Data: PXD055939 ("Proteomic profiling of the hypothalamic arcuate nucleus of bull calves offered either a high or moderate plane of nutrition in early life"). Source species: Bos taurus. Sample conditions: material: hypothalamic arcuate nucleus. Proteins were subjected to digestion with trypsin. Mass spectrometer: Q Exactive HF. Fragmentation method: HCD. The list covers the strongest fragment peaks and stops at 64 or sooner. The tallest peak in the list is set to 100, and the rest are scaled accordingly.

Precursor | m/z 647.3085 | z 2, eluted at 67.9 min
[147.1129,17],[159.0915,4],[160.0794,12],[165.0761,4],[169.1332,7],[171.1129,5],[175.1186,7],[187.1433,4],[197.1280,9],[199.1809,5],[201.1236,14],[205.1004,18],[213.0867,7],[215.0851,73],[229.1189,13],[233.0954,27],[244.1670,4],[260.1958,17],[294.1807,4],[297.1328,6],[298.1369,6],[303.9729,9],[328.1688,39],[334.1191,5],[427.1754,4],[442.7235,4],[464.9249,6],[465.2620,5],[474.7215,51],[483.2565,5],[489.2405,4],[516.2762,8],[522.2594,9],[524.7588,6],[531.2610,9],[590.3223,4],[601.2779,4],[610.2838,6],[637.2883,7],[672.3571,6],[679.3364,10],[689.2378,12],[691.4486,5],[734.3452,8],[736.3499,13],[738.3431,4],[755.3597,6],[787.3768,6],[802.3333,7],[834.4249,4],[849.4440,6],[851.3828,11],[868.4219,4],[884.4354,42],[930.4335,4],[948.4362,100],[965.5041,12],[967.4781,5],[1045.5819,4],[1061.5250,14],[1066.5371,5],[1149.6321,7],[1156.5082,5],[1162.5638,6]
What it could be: {"MTLPDVDM[Oxidation]DLK": 0.99}
PTMs: oxidation on M8; Formula: C54H92N12O20S2; Theoretical neutral mass: 1292.5992 Da; Bond coverage: 9 of 10; Protein match: AHNAK nucleoprotein (AHNAK, A0A3Q1NE82); Location: 1069-1079; Residues whose order the peaks leave open: M8-D9
Marked peaks:
[147.1129,17] y1,[159.0915,4] ?,[160.0794,12] ?,[165.0761,4] ?,[169.1332,7] ?,[171.1129,5] ?,[175.1186,7] ?,[187.1433,4] ?,[197.1280,9] ?,[199.1809,5] ?,[201.1236,14] internal DL-CO,[205.1004,18] a2,[213.0867,7] internal PD,[215.0851,73] b2-H2O,[229.1189,13] internal DL,[233.0954,27] b2,[244.1670,4] ?,[260.1958,17] y2,[294.1807,4] ?,[297.1328,6] ?,[298.1369,6] ?,[303.9729,9] ?,[328.1688,39] b3-H2O,[334.1191,5] ?,[427.1754,4] ?,[442.7235,4] y8-CH4SO 2+,[464.9249,6] ?,[465.2620,5] ?,[474.7215,51] y8 2+,[483.2565,5] ?,[489.2405,4] ?,[516.2762,8] ?,[522.2594,9] y4,[524.7588,6] ?,[531.2610,9] y9 2+,[590.3223,4] ?,[601.2779,4] ?,[610.2838,6] ?,[637.2883,7] y5,[672.3571,6] y6-CH4SO,[679.3364,10] ?,[689.2378,12] ?,[691.4486,5] ?,[734.3452,8] ?,[736.3499,13] y6,[738.3431,4] ?,[755.3597,6] ?,[787.3768,6] ?,[802.3333,7] ?,[834.4249,4] ?,[849.4440,6] ?,[851.3828,11] y7,[868.4219,4] ?,[884.4354,42] y8-CH4SO,[930.4335,4] y8-H2O,[948.4362,100] y8,[965.5041,12] ?,[967.4781,5] ?,[1045.5819,4] ?,[1061.5250,14] y9,[1066.5371,5] ?,[1149.6321,7] ?,[1156.5082,5] ?,[1162.5638,6] y10